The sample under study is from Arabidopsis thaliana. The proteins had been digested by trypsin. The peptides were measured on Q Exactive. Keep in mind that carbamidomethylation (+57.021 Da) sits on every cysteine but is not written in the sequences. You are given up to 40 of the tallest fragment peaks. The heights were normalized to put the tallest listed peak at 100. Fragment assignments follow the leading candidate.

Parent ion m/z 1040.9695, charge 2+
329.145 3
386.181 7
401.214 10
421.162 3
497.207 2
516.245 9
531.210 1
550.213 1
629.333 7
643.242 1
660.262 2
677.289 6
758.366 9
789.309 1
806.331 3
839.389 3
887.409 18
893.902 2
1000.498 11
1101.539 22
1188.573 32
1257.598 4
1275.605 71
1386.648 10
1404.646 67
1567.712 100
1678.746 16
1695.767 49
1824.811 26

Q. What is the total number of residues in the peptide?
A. 18 amino acid residues.

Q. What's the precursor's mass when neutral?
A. Neutral mass = 2 × (m/z − 1.00728) = 2079.924 Da.

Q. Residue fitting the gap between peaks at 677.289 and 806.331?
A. The gap equals 129.042 and corresponds to glutamate (E), which has a residue mass of 129.043.

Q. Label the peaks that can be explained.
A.
- y3 +EPR, 401.214
- y4 +D, 516.245
- y6 +EI, 758.366
- y7 +E, 887.409
- y8 +I, 1000.498
- y9 +T, 1101.539
- y10 +S, 1188.573
- y11 +S, 1275.605
- y12 +E, 1404.646
- y13 +Y, 1567.712
- y14 +Q, 1695.767
- y15 +E, 1824.811
- b6, 677.289
- b7 +E, 806.331
- y11-H2O, 1257.598
- y12-H2O, 1386.648
- y14-NH3, 1678.746
- y14-H2O++, 839.389
- b6-NH3, 660.262
- b7-NH3, 789.309
- internal AEQ, 329.145
- internal EQYE, 550.213

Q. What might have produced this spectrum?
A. NAAEQYESSTIEEIDEPR, secure